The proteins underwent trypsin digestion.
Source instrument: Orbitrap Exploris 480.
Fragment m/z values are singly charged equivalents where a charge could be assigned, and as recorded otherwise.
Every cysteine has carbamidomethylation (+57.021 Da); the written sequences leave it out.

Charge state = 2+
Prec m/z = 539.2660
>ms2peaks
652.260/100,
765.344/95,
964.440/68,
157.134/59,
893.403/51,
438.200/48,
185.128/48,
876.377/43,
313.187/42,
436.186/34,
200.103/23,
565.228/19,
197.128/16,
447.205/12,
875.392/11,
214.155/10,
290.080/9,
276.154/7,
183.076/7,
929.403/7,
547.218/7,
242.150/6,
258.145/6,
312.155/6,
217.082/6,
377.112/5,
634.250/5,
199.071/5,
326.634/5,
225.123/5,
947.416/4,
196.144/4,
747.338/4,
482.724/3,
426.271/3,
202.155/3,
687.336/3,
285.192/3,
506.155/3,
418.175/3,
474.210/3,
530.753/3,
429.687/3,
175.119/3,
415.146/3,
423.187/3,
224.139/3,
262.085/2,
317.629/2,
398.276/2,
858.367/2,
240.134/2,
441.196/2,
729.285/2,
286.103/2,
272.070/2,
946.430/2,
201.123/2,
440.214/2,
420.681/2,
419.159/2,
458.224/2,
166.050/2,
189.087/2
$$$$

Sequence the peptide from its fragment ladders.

Charge 2+ and m/z 539.2660 put the neutral mass of the precursor at 1076.517 Da.

y series | from C-terminus | start H2O + H+ (19.018):
y2 276.154: +257.136 = a gap that could be A + W, or E + K, or R + T
y3 436.186: +160.032 = C(+57.02)
y4 565.228: +129.042 = E
y5 652.260: +87.032 = S
y6 765.344: +113.084 = L/I
y7 893.403: +128.059 = Q
y8 964.440: +71.037 = A
Between the last y ion and the whole peptide (MH+): 113.08 = L/I

b series, reading in from the N-terminus, initial value a proton (1.007):
b2 185.128: +184.121 = a gap that could be A + L/I
b3 313.187: +128.059 = Q
b4 426.271: +113.084 = L/I

Putting the steps together: LAQLSEC[gap 257.136]. This is not a full sequence. Leu and Ile weigh the same, so both are written L.

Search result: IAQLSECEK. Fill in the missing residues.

257.136: EK, 257.138 by calculation
The whole peptide comes to 1076.517 Da, against 1076.517 measured.

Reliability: firm
Marked peaks:
157.13 a(2)
185.13 b(2)
189.09 int(SE-CO)
199.07 int(SE-H2O)
200.10 int(AQ)
201.12 int(LS)
214.16 int(QL-CO)
217.08 int(SE)
242.15 int(QL)
258.15 y(2)-H2O
262.09 int(EC-CO)
272.07 int(EC-H2O)
276.15 y(2)
285.19 a(3)
290.08 int(EC)
313.19 b(3)
317.63 y(5)-H2O^2+
326.63 y(5)^2+
377.11 int(SEC)
398.28 a(4)
418.18 y(3)-H2O
419.16 y(3)-NH3
426.27 b(4)
436.19 y(3)
438.20 y(7)-H2O^2+
447.21 y(7)^2+
458.22 int(QLSE)
474.21 y(8)-NH3^2+
482.72 y(8)^2+
506.16 int(SECE)
530.75 parent-NH3^2+
547.22 y(4)-H2O
565.23 y(4)
634.25 y(5)-H2O
652.26 y(5)
747.34 y(6)-H2O
765.34 y(6)
875.39 y(7)-H2O
876.38 y(7)-NH3
893.40 y(7)
946.43 y(8)-H2O
947.42 y(8)-NH3
964.44 y(8)